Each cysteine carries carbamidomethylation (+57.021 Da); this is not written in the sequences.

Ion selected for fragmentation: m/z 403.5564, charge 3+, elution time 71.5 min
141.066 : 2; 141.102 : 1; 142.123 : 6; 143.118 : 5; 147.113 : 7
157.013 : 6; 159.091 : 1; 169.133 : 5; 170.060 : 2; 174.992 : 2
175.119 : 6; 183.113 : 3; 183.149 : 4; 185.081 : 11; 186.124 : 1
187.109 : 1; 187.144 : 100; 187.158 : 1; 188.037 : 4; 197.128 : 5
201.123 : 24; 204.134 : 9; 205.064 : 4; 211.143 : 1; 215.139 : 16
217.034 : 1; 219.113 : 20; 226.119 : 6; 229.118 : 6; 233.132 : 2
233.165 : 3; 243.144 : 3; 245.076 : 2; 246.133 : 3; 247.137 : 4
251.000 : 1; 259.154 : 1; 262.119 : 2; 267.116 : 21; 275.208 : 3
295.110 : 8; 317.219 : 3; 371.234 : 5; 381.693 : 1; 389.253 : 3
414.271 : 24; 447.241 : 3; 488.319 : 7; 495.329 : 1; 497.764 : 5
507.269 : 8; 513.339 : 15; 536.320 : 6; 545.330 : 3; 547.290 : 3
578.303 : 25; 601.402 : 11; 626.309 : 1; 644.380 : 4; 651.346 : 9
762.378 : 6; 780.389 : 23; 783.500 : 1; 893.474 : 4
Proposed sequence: TITLEDFNKK (prob. 99%)
Modifications: none; Chemical formula: C54H89N13O18; Calculated monoisotopic mass: 1207.6449 Da; Precursor error: +2.1 ppm; Matched intensity: 39%; Backbone bonds with an ion: 8 of 9; Protein: peptidylprolyl isomerase (B9G79_00065, A0A1Z3N3N2); Position in protein: 31-40; Measured neutral mass: 1207.647 Da; Stretches of unproven order: T1-I2
Annotated peaks: 147.113 (y1), 187.144 (a2), 197.128 (b2-H2O), 215.139 (b2), 275.208 (y2), 381.693 (y6-H2O++), 389.253 (y3), 447.241 (y7++), 497.764 (y8++), 536.320 (y4), 651.346 (y5), 762.378 (y6-H2O), 780.389 (y6), 893.474 (y7)
Likely co-fragmented peptide: YMVPIGK, charge 2, m/z 404.23; its peaks: 204.134 (y2), 295.110 (b2), 317.219 (y3), 414.271 (y4), 513.339 (y5), 644.380 (y6)

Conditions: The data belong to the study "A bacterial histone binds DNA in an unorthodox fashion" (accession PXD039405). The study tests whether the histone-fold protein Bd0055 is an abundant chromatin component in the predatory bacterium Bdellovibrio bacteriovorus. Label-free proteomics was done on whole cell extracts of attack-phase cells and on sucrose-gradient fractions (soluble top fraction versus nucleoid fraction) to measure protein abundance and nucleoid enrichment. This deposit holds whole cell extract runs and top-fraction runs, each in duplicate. Cleavage enzyme: trypsin. For these spectra the fragmentation method was HCD.